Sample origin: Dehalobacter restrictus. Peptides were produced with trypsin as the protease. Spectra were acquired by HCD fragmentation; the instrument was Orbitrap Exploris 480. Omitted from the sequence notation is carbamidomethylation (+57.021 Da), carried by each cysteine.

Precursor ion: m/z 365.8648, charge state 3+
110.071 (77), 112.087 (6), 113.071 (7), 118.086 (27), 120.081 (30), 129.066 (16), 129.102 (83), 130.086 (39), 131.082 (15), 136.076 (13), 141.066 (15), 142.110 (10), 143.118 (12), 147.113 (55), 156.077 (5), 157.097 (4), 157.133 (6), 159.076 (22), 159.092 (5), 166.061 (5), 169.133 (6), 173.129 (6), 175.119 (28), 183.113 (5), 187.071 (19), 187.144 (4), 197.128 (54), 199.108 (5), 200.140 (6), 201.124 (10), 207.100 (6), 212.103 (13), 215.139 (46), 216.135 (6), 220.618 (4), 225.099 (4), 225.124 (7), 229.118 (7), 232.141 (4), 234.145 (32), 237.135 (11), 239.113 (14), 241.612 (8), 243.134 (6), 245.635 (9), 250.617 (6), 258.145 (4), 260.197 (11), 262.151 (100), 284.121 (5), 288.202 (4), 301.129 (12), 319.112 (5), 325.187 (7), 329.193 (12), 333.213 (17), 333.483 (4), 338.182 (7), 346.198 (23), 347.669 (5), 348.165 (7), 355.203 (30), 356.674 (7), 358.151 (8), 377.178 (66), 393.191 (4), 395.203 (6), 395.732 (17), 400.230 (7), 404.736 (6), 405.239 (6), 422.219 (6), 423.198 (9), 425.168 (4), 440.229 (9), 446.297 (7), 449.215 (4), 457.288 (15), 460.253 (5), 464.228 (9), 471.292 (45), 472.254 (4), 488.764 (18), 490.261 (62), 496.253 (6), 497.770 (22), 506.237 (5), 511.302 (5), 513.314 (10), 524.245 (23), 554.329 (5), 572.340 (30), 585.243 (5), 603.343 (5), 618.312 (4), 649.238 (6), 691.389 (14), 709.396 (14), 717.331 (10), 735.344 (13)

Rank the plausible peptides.
TGEVHTPNIK
Reliability: very strong, 99%
Other contenders: none

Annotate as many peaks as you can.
[(110.071, "immonium H"), (129.102, "y1-H2O"), (130.086, "y1-NH3"), (131.082, "a2"), (141.066, "b2-H2O"), (147.113, "y1"), (159.076, "b2"), (260.197, "y2"), (325.187, "PNI internal"), (338.182, "VHT internal"), (346.198, "y6-H2O^2"), (355.203, "y6^2"), (395.732, "y7-H2O^2"), (404.736, "y7^2"), (405.239, "y7^2 isotope"), (423.198, "GEVH internal"), (460.253, "y8-H2O^2"), (471.292, "y4"), (488.764, "y9-H2O^2"), (496.253, "a5"), (497.770, "y9^2"), (506.237, "b5-H2O"), (524.245, "b5"), (554.329, "y5-H2O"), (572.340, "y5"), (691.389, "y6-H2O"), (709.396, "y6")]
Likely interfering peptide: YHGM(+15.99)SGIVSK (3+, m/z 365.52): y2 234.145, b2 301.129, y3 333.213, b3 358.151, y4 446.297, b6 649.238